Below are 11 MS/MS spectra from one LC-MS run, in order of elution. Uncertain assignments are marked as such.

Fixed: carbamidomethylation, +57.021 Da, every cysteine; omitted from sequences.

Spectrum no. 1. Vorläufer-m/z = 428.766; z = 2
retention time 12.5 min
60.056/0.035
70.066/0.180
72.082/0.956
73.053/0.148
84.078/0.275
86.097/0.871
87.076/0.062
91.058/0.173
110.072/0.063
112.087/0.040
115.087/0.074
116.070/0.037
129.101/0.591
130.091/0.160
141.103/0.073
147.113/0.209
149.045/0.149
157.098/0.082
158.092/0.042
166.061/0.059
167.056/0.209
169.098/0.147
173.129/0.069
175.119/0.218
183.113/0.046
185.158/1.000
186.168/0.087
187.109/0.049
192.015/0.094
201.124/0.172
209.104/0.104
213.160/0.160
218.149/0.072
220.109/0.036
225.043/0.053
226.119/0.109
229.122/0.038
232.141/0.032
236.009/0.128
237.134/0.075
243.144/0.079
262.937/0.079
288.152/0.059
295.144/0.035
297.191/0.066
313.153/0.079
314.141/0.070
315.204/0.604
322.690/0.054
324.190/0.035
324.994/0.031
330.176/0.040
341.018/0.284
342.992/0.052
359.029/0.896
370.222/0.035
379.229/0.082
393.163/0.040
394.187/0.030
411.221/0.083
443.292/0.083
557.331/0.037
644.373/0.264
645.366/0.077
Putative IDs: unknown

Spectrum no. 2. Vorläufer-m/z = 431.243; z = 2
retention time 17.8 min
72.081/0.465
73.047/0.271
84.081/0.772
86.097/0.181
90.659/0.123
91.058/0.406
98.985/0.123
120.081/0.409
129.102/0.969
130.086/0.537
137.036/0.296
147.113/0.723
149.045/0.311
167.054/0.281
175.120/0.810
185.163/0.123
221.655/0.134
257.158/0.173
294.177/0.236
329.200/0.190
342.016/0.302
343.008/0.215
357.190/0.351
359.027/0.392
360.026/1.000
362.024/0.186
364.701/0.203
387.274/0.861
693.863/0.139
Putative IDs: no reliable match

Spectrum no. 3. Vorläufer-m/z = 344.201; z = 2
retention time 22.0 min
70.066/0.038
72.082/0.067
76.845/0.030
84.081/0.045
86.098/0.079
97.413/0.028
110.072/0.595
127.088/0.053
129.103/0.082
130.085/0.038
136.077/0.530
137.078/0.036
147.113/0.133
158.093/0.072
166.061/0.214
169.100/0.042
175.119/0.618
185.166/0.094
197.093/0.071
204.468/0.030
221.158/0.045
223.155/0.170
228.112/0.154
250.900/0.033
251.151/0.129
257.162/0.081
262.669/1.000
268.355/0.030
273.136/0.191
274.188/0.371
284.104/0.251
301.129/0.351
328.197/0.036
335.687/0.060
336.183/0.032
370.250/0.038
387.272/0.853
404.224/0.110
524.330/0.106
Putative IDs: unidentified

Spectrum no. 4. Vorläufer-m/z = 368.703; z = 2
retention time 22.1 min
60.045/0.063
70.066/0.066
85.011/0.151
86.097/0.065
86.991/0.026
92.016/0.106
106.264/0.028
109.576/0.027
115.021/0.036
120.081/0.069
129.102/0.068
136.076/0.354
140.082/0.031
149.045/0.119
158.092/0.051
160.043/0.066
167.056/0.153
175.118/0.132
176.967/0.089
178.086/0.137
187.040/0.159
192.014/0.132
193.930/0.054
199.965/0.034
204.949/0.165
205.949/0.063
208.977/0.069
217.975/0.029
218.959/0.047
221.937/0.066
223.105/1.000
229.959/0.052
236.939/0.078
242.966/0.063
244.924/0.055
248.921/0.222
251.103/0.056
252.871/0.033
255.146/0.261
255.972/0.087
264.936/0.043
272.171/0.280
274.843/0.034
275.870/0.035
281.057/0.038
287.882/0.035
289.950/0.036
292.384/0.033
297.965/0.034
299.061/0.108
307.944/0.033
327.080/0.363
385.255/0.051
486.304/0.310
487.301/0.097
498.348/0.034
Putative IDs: unknown

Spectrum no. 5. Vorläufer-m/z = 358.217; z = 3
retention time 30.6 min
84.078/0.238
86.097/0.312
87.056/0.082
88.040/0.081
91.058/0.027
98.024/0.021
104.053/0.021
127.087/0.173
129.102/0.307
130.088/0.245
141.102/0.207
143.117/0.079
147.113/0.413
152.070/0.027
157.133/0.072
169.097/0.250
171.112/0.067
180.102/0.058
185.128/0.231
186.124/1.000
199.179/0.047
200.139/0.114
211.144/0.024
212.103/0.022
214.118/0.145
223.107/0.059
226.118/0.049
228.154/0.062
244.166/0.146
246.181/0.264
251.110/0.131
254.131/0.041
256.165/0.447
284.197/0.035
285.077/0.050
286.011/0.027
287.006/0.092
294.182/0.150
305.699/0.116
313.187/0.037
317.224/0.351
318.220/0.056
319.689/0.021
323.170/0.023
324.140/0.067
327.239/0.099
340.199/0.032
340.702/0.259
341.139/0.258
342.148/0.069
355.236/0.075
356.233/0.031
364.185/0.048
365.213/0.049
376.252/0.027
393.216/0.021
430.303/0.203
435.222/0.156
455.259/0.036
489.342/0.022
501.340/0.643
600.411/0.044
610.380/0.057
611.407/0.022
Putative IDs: {"KAVSEQLGIK": "45%"}
Fragment assignments:
86.097 immonium L/I
129.102 y1-H2O
130.088 y1-NH3
141.102 b3-H2O^2+
147.113 y1
200.139 b2
284.197 LGI internal
317.224 y3
430.303 y4
455.259 b9-NH3^2+

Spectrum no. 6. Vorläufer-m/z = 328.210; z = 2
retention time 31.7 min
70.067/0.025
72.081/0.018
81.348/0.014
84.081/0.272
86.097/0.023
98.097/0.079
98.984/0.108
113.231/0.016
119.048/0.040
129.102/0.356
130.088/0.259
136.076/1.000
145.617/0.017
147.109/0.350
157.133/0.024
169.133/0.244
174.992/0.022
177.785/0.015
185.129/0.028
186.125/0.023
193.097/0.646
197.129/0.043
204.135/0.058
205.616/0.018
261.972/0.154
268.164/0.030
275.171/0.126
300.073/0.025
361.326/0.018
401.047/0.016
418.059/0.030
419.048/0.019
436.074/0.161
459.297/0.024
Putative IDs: {"IGPLAGK": "35%"}
Fragment assignments:
70.067 immonium P
84.081 immonium K-NH3
86.097 immonium L/I
129.102 y1-H2O
130.088 y1-NH3
186.125 y2-H2O
204.135 y2
268.164 b3
275.171 y3

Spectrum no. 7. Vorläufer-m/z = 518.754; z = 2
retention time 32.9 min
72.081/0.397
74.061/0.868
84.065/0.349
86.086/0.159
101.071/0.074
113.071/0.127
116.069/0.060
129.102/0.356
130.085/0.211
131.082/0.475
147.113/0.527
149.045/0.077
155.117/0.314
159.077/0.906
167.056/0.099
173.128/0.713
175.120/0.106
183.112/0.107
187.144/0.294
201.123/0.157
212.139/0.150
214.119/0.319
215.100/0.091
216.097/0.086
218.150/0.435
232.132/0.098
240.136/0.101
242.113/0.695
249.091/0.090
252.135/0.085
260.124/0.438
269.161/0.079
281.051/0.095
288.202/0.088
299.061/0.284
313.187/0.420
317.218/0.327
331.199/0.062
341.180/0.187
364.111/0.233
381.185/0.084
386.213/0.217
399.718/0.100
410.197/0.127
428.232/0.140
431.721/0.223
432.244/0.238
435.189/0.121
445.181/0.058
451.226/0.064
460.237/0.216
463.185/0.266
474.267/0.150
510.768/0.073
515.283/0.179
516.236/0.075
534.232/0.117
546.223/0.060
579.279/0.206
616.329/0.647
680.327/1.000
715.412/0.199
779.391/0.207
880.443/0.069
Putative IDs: no peptide assigned

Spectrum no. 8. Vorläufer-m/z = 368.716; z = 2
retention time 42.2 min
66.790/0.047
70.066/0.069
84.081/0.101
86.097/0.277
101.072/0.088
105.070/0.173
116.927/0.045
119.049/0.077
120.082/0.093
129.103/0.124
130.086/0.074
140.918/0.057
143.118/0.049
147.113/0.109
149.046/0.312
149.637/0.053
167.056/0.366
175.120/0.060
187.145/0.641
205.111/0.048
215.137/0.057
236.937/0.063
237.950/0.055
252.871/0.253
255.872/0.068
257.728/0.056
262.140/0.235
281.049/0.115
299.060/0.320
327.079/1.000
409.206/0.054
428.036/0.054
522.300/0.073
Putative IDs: no peptide assigned

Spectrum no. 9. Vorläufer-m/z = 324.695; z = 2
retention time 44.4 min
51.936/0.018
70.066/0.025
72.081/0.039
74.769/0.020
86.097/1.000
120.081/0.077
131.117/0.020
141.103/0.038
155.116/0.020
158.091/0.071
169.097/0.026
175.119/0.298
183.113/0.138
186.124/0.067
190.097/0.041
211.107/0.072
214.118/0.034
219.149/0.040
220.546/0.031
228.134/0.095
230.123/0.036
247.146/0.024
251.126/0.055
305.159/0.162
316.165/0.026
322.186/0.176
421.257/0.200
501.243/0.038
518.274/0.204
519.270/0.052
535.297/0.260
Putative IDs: unidentified

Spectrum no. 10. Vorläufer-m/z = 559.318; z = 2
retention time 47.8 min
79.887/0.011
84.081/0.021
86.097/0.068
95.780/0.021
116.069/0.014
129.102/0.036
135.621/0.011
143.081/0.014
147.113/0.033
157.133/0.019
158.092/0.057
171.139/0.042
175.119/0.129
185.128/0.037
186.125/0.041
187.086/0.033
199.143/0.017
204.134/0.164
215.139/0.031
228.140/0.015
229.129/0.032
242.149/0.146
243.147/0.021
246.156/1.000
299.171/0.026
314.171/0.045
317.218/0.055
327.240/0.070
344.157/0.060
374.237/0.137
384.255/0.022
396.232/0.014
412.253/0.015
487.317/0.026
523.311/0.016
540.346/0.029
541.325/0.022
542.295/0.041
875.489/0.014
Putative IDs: unknown

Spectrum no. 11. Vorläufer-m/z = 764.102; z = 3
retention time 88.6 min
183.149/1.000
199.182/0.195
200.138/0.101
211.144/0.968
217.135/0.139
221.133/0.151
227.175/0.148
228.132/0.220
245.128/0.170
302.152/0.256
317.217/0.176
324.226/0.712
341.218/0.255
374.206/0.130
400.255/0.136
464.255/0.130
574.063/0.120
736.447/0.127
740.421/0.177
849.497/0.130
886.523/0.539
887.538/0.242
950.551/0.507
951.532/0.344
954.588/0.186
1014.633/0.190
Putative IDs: unknown

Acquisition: The sample analysed here came from Streptococcus pneumoniae TIGR4. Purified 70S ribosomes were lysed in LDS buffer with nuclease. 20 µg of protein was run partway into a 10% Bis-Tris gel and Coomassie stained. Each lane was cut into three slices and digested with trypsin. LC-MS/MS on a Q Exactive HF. Experimental condition: strain: TIGR4; material: purified 70S ribosome; genotype: wild type; extract: in-gel trypsin digest, three gel slices. Digestion of the proteins employed trypsin. Which instrument? Q Exactive HF.